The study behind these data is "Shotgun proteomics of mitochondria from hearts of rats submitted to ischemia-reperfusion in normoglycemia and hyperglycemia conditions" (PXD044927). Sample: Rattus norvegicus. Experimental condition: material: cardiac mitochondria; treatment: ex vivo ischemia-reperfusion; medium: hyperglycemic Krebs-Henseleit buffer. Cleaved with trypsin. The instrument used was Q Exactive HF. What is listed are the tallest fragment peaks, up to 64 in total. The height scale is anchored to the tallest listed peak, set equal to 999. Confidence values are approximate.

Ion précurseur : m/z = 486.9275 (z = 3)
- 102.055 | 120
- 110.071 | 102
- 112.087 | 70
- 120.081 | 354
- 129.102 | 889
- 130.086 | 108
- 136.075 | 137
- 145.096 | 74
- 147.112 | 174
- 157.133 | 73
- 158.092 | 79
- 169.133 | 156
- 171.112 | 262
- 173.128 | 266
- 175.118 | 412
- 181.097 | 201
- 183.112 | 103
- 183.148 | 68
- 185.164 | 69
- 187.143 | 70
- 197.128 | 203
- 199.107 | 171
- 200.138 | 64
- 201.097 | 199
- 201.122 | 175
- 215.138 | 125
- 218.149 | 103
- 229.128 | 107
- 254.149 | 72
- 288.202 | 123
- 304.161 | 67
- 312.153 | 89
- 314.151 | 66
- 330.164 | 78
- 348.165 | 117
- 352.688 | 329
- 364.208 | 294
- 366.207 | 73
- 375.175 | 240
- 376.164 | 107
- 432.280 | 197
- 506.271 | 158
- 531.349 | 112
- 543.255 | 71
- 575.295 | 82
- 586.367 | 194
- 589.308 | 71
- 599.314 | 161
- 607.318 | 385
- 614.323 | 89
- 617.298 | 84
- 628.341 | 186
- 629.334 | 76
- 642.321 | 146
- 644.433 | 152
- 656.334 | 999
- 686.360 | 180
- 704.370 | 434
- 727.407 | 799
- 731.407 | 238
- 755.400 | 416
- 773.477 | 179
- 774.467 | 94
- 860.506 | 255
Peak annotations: 175.12 [y1]; 506.27 [y3]; 607.32 [y4]; 304.16 [y4++]; 704.37 [y5]; 352.69 [y5++]; 599.31 [b5]; 656.33 [b6]; 755.40 [b7]; 158.09 [y1-NH3]; 375.18 [y2-H2O]; 376.16 [y2-NH3]; 589.31 [y4-H2O]; 686.36 [y5-H2O]; 157.13 [a2]; 628.34 [a6]; 727.41 [a7]; 254.15 [int GVP]; 102.06 [immonium E]; 112.09 [immonium R-NH3]
Peptide call: IAREEGVPTLW[Dioxidation]R
Match probability: 0.90
Molecular formula: C64H103N19O20 | Monoisotopic mass: 1457.7627 Da | Intensity explained: 43% | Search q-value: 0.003 | Source protein: Mitochondrial 2-oxoglutarate/malate carrier protein (Slc25a11, P97700) | Residues: 171-182 | Taxon: Rattus norvegicus | Precursor neutral mass: 1457.761 Da | Order not shown by the fragments: I1-E5, L10-W11